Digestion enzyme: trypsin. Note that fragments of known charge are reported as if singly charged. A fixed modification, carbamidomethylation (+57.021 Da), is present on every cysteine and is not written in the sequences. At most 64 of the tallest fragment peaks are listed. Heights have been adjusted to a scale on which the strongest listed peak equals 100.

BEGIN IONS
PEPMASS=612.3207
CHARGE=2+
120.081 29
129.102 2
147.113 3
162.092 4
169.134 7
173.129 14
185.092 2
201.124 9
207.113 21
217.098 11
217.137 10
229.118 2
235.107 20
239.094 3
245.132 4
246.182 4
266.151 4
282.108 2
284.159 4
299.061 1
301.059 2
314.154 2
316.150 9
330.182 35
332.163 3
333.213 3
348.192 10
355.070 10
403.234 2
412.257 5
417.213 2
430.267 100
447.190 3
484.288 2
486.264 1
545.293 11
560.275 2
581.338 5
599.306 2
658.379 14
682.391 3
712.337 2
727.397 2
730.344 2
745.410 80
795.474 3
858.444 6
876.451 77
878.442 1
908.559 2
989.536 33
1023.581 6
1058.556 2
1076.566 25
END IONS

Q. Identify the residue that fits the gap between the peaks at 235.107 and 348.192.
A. Gap 113.085: leucine or isoleucine (L/I), residue mass 113.084.

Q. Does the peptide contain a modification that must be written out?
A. No, none to report.

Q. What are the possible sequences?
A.
1. FSLMSLDPSVK, firm

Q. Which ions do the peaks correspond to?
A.
120.08 → imm F
129.10 → y1-H2O
147.11 → y1
173.13 → int SL-CO
185.09 → int PS
201.12 → int SL
207.11 → a2
217.10 → b2-H2O
217.14 → int LM-CO
229.12 → int LD
235.11 → b2
245.13 → int LM
246.18 → y2
266.15 → int PSV-H2O
284.16 → int PSV
314.15 → int SLM-H2O
316.15 → int SLD
330.18 → b3-H2O
332.16 → int SLM
333.21 → y3
348.19 → b3
412.26 → y4-H2O
430.27 → y4
447.19 → int MSLD
486.26 → y9-H2O(2+)
545.29 → y5
658.38 → y6
727.40 → y7-H2O
745.41 → y7
858.44 → y8-H2O
876.45 → y8
989.54 → y9
1058.56 → y10-H2O
1076.57 → y10

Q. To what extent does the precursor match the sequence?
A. +0.1 ppm, based on a calculated m/z of 612.3207.

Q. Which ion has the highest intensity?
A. The peak at m/z 430.267 belongs to y4, i.e. the last 4 residues (PSVK), charge 1+.

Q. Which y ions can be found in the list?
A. y1, y2, y3, y4, y5, y6, y7, y8, y9 and y10.